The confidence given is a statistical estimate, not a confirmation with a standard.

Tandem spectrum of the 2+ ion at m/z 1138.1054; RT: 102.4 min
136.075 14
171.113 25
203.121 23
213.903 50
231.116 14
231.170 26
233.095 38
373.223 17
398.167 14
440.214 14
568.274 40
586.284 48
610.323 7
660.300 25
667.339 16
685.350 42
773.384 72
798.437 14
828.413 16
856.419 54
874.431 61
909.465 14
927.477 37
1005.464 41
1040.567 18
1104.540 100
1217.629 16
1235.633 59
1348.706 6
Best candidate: VAEGTQVLELPFKGDDITMVL (90%)
Mods: none
Chemical formula: C102H167N23O33S
Cleavage: one end was not made by the enzyme
Assignments: 1235.633 y11, 586.284 b6, 685.350 b7, 568.274 b6-H2O, 233.095 internal TM, 927.477 b9, 231.170 y2, 660.300 internal PFKGDD, 171.113 b2, 203.121 internal MV-CO, 1040.567 b10, 373.223 internal PFK, 667.339 b7-H2O, 1217.629 y11-H2O, 440.214 b5-H2O, 231.116 internal MV, 798.437 b8, 909.465 b9-H2O, 1348.706 y12

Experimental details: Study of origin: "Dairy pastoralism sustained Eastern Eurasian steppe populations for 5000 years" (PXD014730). Sample from Homo sapiens. Proteolytic enzyme: trypsin. Tandem mass spectra were obtained on Q Exactive.